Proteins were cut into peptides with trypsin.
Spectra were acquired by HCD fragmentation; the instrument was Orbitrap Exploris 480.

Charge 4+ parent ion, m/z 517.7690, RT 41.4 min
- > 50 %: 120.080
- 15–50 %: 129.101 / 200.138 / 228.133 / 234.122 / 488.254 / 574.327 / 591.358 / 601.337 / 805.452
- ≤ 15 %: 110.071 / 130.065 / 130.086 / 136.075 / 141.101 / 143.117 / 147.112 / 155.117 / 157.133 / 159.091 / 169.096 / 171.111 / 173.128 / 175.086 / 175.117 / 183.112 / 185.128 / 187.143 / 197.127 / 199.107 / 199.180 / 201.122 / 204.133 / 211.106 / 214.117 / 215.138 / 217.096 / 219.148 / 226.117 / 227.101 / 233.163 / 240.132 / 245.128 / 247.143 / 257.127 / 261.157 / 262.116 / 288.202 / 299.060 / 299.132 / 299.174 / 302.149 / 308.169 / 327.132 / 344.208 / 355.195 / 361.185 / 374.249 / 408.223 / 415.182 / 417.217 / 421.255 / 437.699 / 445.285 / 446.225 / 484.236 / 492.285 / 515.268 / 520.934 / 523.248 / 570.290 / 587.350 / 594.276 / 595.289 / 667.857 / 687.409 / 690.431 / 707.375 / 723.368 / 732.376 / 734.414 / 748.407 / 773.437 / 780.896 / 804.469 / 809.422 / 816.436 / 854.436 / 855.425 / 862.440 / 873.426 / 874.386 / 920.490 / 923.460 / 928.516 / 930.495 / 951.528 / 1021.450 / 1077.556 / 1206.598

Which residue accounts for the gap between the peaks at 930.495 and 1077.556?
Here the gap is 147.061, a match for phenylalanine (F) with its residue mass of 147.068.

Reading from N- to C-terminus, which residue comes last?
Lysine, K.

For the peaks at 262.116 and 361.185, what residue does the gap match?
The two peaks differ by 99.069; this matches valine (V), residue mass 99.068.

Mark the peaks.
120.080 Imm-F
129.101 y1-H2O
130.086 y1-NH3
147.112 y1
234.122 a2
262.116 b2
344.208 y6^2
355.195 int PEK
361.185 b3
374.249 y3
445.285 y4
484.236 int PEKE
520.934 y13^3
574.327 y5
595.289 y10-NH3^2
667.857 y11^2
687.409 y6
723.368 y12-H2O^2
732.376 y12^2
780.896 y13^2
854.436 y14^2
862.440 b7
930.495 y8
1077.556 y9
1206.598 y10

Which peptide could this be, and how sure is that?
NFVFPEKEFNELEAARK - 0.99
Another precursor seems to contribute: AVHIAVVNFLANQR/3 at m/z 517.96, with b2 171.111, y1 175.117, b3 308.169, y3 417.217, b4 421.255, y4 488.254, b6 591.358, y5 601.337, y6 748.407, b8 804.469, b9 951.528